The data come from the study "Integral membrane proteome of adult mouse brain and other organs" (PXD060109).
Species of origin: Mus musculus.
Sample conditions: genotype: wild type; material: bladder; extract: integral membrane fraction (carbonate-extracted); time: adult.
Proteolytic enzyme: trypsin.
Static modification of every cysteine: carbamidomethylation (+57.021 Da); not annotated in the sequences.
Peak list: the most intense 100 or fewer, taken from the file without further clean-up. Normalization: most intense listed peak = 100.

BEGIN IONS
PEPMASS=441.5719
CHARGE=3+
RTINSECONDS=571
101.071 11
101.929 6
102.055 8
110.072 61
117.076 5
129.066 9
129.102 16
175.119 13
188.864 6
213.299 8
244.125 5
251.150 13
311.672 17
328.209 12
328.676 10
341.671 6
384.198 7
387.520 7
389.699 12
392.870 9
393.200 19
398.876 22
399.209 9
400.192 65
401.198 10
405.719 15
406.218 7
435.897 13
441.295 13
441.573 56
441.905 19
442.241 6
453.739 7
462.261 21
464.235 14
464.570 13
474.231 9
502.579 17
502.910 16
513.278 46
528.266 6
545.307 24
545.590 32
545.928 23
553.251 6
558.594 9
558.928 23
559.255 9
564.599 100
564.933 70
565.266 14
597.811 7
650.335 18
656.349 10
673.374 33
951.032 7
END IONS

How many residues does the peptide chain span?
10 residues.

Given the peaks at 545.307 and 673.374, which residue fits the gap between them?
A residue mass of 128.059, that of glutamine (Q), matches the observed gap of 128.067.

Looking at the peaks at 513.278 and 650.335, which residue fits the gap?
Observed 137.057, residue mass 137.059, matched to histidine (H).

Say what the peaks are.
Q immonium 101.071, H immonium 110.072, y1-H2O 129.102, LH internal 251.150, y5-NH3^2+ 328.676, b6^2+ 389.699, QNR internal 399.209, b3 400.192, b3 iso1 401.198, y6^2+ 405.719, y6^2+ iso1 406.218, p-NH3^3+ 435.897, p^3+ 441.573, p^3+ iso1 441.905, p^3+ iso2 442.241, y7^2+ 462.261, b4 513.278, y4 545.307, b5 650.335, y5-NH3 656.349, y5 673.374

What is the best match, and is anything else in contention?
{"RQDLHQQNRK": "secure, 99%"}

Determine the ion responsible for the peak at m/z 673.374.
The annotation at m/z 673.374 is y5, which stands for the last 5 residues (QQNRK), charge 1+.

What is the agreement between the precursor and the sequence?
With a calculated m/z of 441.5727, the error comes to -1.9 ppm.

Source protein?
Epithelial membrane protein 2 (Emp2, O88662), residues 125 to 134; number of other genes with the same peptide: 1.